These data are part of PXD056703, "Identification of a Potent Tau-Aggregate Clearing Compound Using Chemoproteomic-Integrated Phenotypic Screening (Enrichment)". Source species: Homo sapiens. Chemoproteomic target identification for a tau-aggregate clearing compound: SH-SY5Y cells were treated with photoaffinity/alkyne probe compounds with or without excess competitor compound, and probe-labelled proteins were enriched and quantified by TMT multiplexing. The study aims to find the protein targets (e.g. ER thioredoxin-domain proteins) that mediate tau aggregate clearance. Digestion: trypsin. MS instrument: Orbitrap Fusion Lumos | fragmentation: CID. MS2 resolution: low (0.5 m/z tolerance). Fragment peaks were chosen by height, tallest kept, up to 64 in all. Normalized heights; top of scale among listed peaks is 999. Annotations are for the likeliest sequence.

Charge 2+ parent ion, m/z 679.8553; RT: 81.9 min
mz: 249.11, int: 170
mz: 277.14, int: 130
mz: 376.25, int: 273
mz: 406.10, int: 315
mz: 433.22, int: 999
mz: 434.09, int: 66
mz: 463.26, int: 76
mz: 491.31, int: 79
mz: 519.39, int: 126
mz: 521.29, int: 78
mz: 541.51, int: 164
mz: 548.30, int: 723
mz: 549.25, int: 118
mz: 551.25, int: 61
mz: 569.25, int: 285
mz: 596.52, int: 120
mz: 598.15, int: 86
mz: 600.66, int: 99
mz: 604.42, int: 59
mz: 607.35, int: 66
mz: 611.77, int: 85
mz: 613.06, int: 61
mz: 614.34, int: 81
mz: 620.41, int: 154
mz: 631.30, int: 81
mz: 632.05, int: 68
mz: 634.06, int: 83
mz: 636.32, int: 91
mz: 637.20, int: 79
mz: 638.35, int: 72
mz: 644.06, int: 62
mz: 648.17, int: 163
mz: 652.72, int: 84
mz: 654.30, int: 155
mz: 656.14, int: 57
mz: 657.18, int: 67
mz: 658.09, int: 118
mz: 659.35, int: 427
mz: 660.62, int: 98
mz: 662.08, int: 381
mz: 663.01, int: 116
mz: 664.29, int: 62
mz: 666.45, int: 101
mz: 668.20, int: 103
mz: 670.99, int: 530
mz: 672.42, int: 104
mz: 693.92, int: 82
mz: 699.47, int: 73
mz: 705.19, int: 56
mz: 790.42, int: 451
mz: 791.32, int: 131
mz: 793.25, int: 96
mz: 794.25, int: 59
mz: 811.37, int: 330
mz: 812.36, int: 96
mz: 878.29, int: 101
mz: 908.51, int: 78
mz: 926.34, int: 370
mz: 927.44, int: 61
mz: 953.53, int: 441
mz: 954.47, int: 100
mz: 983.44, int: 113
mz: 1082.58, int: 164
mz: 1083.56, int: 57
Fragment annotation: {"433.22": "y2", "548.30": "y3", "670.99": "parent-H2O^2", "790.42": "y5", "953.53": "y6", "926.34": "b7", "811.37": "b6", "406.10": "b3", "569.25": "b4", "376.25": "y1", "249.11": "a2", "1082.58": "y7", "654.30": "a5", "791.32": "y5 M+1", "277.14": "b2", "549.25": "y3 M+1", "983.44": "b8", "954.47": "y6 M+1", "812.36": "b6 M+1", "908.51": "b7-H2O", "434.09": "y2 M+1", "664.29": "b5-H2O", "551.25": "b4-H2O", "927.44": "b7 M+1", "1083.56": "y7 M+1"}
Peptide call: YLEYLEDGK(+229.16) - 99%
Error: -0.6 ppm | Source protein: WD repeat-containing protein 26 (WDR26, Q9H7D7) | Position in protein: 220-228 | Protein's organism: Homo sapiens | Observed mass: 1357.696 Da | Order not shown by the fragments: Y1-L2, L5-E6